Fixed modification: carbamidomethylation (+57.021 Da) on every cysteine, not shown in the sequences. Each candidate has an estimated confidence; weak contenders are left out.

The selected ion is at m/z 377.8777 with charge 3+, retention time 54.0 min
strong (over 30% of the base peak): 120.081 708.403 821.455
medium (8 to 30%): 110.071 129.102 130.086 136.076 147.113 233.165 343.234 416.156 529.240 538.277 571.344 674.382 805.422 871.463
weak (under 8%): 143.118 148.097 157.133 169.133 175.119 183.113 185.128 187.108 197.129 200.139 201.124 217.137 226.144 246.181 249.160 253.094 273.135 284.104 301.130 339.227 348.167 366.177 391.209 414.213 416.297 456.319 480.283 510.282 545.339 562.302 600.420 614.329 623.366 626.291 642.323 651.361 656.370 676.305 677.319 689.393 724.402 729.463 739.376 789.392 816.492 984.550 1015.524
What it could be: {"FLYHDLPVK": "very high, 99%"}
Modifications: none
Molecular formula: C56H82N12O13
Precursor mass error: -1.0 ppm
Explained intensity: 65%
Observed mass: 1130.611 Da
Termini: one end was not made by the enzyme
Identified fragments:
110.071	imm. H
120.081	imm. F
129.102	y(1)-H2O
130.086	y(1)-NH3
136.076	imm. Y
147.113	y(1)
169.133	int. PV-CO
197.129	int. PV
233.165	a(2)
246.181	y(2)
253.094	int. HD
273.135	int. YH-CO
301.130	int. YH
343.234	y(3)
366.177	int. HDL
414.213	int. LYH
416.156	int. YHD
456.319	y(4)
529.240	int. LYHD
571.344	y(5)
676.305	b(5)
708.403	y(6)
789.392	b(6)
871.463	y(7)
984.550	y(8)

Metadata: Peptides were produced with trypsin as the protease. The instrument was Orbitrap Exploris 480.